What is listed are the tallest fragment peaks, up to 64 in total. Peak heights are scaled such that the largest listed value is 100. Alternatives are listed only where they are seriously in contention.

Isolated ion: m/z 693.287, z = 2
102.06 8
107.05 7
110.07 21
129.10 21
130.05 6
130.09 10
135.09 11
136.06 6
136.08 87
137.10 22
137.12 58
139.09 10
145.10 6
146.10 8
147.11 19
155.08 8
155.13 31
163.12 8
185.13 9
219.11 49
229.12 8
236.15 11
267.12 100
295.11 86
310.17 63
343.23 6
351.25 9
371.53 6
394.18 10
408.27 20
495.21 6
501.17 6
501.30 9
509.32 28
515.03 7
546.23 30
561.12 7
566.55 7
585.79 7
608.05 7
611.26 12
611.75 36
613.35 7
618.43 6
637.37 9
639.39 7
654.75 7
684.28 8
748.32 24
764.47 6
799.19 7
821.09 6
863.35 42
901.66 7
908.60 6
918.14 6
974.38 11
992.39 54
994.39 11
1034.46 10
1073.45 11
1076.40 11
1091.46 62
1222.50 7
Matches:
* YMVEN[Deamidated]HGEDYK (99%)
Modified residues: deamidation on N5 | Matched intensity: 61% | Bonds covered: 8 of 10 | Protein: Nucleolar protein 16 (NOP16, Q9Y3C1) | Position in protein: 121-131 | Protein's organism: Homo sapiens | Precursor neutral mass: 1384.559 Da
Fragment ions:
y1	147.11
y2	310.17
y5	611.26
y6	748.32
y7	863.35
y8	992.39
y9	1091.46
y9++	546.23
y10	1222.50
y10++	611.75
b2	295.11
b3	394.18
b9	1076.40
y1-H2O	129.10
y1-NH3	130.09
y8-H2O	974.38
y9-H2O	1073.45
a2	267.12
prec-H2O++	684.28
VE internal	229.12
E immonium	102.06
H immonium	110.07
Y immonium	136.08

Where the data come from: Organism: Homo sapiens. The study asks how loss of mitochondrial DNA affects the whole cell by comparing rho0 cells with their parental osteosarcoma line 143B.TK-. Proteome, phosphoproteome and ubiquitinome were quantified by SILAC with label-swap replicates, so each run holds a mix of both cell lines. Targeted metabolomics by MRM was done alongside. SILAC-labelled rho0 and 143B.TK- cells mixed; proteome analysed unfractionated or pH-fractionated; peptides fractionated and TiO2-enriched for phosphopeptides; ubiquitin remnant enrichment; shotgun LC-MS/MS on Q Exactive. The peptides come from proteins digested with trypsin. Fragmentation mode: HCD.